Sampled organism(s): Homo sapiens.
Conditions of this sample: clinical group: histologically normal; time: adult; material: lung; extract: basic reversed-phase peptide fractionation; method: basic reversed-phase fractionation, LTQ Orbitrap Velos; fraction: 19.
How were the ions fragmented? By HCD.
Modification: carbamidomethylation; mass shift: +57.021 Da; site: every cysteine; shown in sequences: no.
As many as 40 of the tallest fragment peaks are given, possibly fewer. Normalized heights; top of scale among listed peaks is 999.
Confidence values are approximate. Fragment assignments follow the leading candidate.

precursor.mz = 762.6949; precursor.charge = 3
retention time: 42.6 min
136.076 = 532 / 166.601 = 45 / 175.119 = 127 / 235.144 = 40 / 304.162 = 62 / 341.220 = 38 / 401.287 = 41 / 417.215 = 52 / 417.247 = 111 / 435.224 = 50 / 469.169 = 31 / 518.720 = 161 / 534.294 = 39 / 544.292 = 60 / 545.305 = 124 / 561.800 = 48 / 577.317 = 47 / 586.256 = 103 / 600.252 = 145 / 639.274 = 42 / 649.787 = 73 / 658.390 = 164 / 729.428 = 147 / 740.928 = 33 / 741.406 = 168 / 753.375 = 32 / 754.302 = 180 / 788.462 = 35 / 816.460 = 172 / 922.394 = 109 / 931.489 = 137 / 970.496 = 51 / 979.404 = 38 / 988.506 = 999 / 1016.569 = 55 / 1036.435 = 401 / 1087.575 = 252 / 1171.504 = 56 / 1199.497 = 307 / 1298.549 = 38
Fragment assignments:
ion	m/z
y1+ +R	175.12
y2+ +E	304.16
y3+ +L	417.25
y4+ +Q	545.31
y5+ +L	658.39
y6+ +A	729.43
y7+ +S	816.46
y8+ +D	931.49
y9+ +G	988.51
y10+ +V	1087.58
y10++	544.29
b4+	469.17
b6+ +GI	639.27
b7+ +D	754.30
b9+ +PA	922.39
b11+ +GG	1036.44
b11++	518.72
b12+ +Y	1199.50
b12++	600.25
b13++ +V	649.79
y9-H2O+	970.50
a12+	1171.50
immonium Y	136.08
Plausible peptides:
1. SDEHGIDPAGGYVGDSALQLER: 0.99
Chemical formula: C96H148N28O37; Bonds covered: 15 of 21; Taxon: Homo sapiens; Order not shown by the fragments: S1-H4, G5-I6, P8-A9